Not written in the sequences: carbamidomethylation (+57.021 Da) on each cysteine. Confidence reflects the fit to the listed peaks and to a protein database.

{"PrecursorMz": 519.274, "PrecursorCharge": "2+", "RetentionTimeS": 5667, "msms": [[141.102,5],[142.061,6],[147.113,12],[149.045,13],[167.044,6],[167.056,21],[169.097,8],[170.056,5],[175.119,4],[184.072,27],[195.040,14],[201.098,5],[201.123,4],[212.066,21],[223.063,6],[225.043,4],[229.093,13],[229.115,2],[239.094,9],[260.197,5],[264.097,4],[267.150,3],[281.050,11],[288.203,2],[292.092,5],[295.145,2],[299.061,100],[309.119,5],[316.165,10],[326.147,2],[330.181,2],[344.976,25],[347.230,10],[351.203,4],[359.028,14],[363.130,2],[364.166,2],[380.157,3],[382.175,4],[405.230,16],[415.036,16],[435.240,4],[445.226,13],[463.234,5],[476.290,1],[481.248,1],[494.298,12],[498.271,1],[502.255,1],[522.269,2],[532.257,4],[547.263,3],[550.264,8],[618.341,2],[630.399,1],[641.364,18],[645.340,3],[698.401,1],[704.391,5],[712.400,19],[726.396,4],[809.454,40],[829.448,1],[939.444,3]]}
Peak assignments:
147.113	y1+
260.197	y2+
347.230	y3+
494.298	y4+
641.364	y5+
712.400	y6+
809.454	y7+
405.230	y7++
229.093	b2+
326.147	b3+
476.290	y4-H2O+
212.066	b2-NH3+
309.119	b3-NH3+
380.157	b4-NH3+
201.098	a2+
316.165	internal PAF
364.166	internal FFS-H2O
382.175	internal FFS
463.234	internal PAFF
550.264	internal PAFFS
Proposed peptides:
- NNPAFFSIK: firm, 99%
Modified residues: none | Theoretical neutral mass: 1036.5342 Da | Share of listed intensity explained: 36% | Bonds covered: 7 of 8 | Source protein: Uncharacterized protein (B9G79_00800, A0A1Z3N400) | Position in protein: 89-97

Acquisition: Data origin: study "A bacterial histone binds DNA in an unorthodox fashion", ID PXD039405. Recorded for this sample: organism: Bdellovibrio bacteriovorus; material: cells; extract: whole cell extract; method: Q Exactive, HCD, 120 min gradient. Proteolysis: trypsin. The spectra were recorded with HCD fragmentation.